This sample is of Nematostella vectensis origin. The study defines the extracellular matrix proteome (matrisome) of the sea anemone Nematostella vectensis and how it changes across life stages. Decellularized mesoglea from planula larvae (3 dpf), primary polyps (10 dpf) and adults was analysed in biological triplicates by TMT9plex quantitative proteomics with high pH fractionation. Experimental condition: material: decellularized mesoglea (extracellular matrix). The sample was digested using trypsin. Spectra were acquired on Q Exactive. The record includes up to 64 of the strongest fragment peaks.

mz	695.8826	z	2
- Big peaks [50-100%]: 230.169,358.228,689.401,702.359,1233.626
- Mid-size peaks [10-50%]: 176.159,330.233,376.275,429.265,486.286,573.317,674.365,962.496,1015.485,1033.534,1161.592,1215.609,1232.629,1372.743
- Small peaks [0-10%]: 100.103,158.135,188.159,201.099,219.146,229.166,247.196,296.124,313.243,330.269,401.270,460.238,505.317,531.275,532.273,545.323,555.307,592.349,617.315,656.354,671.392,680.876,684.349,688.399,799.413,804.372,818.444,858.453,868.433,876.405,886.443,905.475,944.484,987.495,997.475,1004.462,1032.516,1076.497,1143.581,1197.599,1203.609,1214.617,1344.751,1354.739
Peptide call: (+229.16)-QAGSEPSEK(+229.16) 0.99
Modified residues: a TMT 6/10/11-plex tag on the N-terminus and a TMT 6/10/11-plex tag on K9 | Calculated monoisotopic mass: 1389.7506 Da | Mass error: +0.1 ppm | Matched intensity: 68% | Bonds covered: 8 of 8 | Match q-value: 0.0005 | Source protein: Gelsolin-like domain-containing protein (NEMVEDRAFT_v1g243391, A7S7K4) | Taxon: Nematostella vectensis | Observed mass: 1389.751 Da | Residues whose order the peaks leave open: none
Peak annotations: 230.169 = cleaved tag; 330.233 = a1; 358.228 = b1; 376.275 = y1; 401.270 = a2; 429.265 = b2; 486.286 = b3; 505.317 = y2; 545.323 = a4; 555.307 = b4-H2O; 573.317 = b4; 592.349 = y3; 671.392 = y4-H2O; 674.365 = a5; 684.349 = b5-H2O; 689.401 = y4; 702.359 = b5; 799.413 = b6; 818.444 = y5; 858.453 = a7; 868.433 = b7-H2O; 886.443 = b7; 905.475 = y6; 944.484 = y7-H2O; 962.496 = y7; 987.495 = a8; 997.475 = b8-H2O; 1015.485 = b8; 1033.534 = y8